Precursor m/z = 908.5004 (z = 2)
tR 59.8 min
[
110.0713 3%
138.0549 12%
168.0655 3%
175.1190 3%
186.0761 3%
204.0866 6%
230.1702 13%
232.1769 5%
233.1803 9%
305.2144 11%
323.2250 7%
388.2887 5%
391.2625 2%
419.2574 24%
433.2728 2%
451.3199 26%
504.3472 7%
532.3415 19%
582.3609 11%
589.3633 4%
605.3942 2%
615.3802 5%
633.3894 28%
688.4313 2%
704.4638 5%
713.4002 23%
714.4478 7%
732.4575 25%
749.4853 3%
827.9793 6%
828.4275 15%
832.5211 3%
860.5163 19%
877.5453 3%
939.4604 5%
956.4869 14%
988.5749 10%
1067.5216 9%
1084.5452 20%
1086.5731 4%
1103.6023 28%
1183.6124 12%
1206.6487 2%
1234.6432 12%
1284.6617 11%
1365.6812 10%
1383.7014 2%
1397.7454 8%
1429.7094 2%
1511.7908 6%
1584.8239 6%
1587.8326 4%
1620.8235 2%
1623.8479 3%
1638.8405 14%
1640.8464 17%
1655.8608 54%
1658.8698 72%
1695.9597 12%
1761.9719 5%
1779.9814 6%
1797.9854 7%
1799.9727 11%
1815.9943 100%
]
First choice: [TMTpro]-NLTVQQDMMK[TMTpro] - 0.99
Formula: C65[13C]14H136N16[15N]4O23S2; Calculated monoisotopic mass: 1814.9880 Da; Bonds covered: 9 of 9; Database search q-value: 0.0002; From protein: Hydroxyacylglutathione hydrolase, mitochondrial (Hagh, O35952); Protein positions: 42-51; Taxon: Rattus norvegicus
Ion assignments: tag ion at 305.2144, a1 at 391.2625, b1 at 419.2574, y1 at 451.3199, a2 at 504.3472, b2 at 532.3415, y2 at 582.3609, a3 at 605.3942, b3-18 at 615.3802, b3 at 633.3894, a4 at 704.4638, y3 at 713.4002, b4-18 at 714.4478, b4 at 732.4575, y4 at 828.4275, a5 at 832.5211, b5 at 860.5163, y5-17 at 939.4604, y5 at 956.4869, b6 at 988.5749, y6-17 at 1067.5216, y6 at 1084.5452, b7-17 at 1086.5731, b7 at 1103.6023, y7 at 1183.6124, a8 at 1206.6487, b8 at 1234.6432, y8 at 1284.6617, b9 at 1365.6812, y9 at 1397.7454, precursor at 1815.9943

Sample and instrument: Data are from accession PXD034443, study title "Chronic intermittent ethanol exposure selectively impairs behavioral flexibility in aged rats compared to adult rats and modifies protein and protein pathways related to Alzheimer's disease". The analysed material came from Rattus norvegicus. Sample details: material: hippocampus; time: aged (70 weeks old at start); tmt mix: ethanol gavage and water gavage rats; fraction: 6. The peptides come from proteins digested with trypsin. Acquired on Q Exactive HF.